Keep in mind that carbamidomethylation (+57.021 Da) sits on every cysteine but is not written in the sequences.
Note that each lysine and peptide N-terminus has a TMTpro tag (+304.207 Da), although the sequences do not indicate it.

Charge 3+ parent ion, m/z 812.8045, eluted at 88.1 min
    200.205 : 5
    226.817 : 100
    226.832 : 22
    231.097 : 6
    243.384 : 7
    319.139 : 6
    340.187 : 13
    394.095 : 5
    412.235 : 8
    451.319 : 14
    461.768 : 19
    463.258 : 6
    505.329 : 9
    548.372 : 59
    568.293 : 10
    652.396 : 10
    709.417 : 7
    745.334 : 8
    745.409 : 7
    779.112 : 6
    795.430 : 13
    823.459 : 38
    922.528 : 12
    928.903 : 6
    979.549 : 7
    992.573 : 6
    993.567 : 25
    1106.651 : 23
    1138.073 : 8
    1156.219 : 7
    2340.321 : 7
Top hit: TVFGNVALPLELDNTPK
Confidence in the match: high, 99%
Modified residues: only the fixed ones; Elemental formula: C99[13C]14H184N22[15N]4O32; Calculated monoisotopic mass: 2435.3921 Da; Bonds covered: 9 of 16; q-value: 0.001; Neutral mass: 2435.392 Da
Peak labels:
    200.205 : 5 [unassigned]
    226.817 : 100 [unassigned]
    226.832 : 22 [unassigned]
    231.097 : 6 [unassigned]
    243.384 : 7 [unassigned]
    319.139 : 6 [internal-FGN]
    340.187 : 13 [internal-PLE]
    394.095 : 5 [unassigned]
    412.235 : 8 [unassigned]
    451.319 : 14 [y1]
    461.768 : 19 [unassigned]
    463.258 : 6 [unassigned]
    505.329 : 9 [b2]
    548.372 : 59 [y2]
    568.293 : 10 [internal-PLELD]
    652.396 : 10 [b3]
    709.417 : 7 [b4]
    745.334 : 8 [unassigned]
    745.409 : 7 [unassigned]
    779.112 : 6 [unassigned]
    795.430 : 13 [unassigned]
    823.459 : 38 [b5]
    922.528 : 12 [b6]
    928.903 : 6 [unassigned]
    979.549 : 7 [unassigned]
    992.573 : 6 [unassigned]
    993.567 : 25 [b7]
    1106.651 : 23 [b8]
    1138.073 : 8 [unassigned]
    1156.219 : 7 [unassigned]
    2340.321 : 7 [unassigned]

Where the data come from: Proteolytic enzyme: trypsin. Acquired on Orbitrap Fusion Lumos.